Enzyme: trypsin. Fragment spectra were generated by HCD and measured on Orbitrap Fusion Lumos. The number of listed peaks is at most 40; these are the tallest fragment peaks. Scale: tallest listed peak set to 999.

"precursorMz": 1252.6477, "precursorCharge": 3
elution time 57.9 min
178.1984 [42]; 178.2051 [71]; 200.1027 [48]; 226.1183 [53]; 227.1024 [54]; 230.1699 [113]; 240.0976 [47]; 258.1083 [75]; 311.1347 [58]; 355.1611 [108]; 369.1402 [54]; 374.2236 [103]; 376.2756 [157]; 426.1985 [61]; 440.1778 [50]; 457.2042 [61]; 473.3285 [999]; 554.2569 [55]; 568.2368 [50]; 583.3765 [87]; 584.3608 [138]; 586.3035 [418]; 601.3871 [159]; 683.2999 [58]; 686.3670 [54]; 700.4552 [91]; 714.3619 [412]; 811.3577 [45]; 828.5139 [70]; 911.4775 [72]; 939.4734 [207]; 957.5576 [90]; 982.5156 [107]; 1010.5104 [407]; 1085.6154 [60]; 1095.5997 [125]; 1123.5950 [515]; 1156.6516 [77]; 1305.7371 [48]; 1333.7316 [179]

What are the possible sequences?
#1 (+229.16)-GSPDQPQALPLPEQAQEQAQEQAQEQVQPK(+229.16) (high, 99%)

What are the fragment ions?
{"internal QA": 200.1027, "internal QP": 226.1183, "internal PE": 227.1024, "cleaved tag": 230.1699, "internal EQ-H2O": 240.0976, "internal EQ": 258.1083, "internal PEQ": 355.1611, "b2": 374.2236, "y1": 376.2756, "internal PEQA": 426.1985, "internal EQAQ": 457.2042, "y2": 473.3285, "internal PEQAQ": 554.2569, "y3-H2O": 583.3765, "y3-NH3": 584.3608, "b4": 586.3035, "y3": 601.3871, "internal PEQAQE": 683.2999, "a5": 686.3670, "y4": 700.4552, "b5": 714.3619, "y5": 828.5139, "a7": 911.4775, "b7": 939.4734, "y6": 957.5576, "a8": 982.5156, "b8": 1010.5104, "y7": 1085.6154, "a9": 1095.5997, "b9": 1123.5950, "y8": 1156.6516, "a11": 1305.7371, "b11": 1333.7316}

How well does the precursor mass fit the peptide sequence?
The calculated value is m/z 1252.6462, and the resulting error is +1.2 ppm.

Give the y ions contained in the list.
y1, y2, y3, y4, y5, y6, y7 and y8.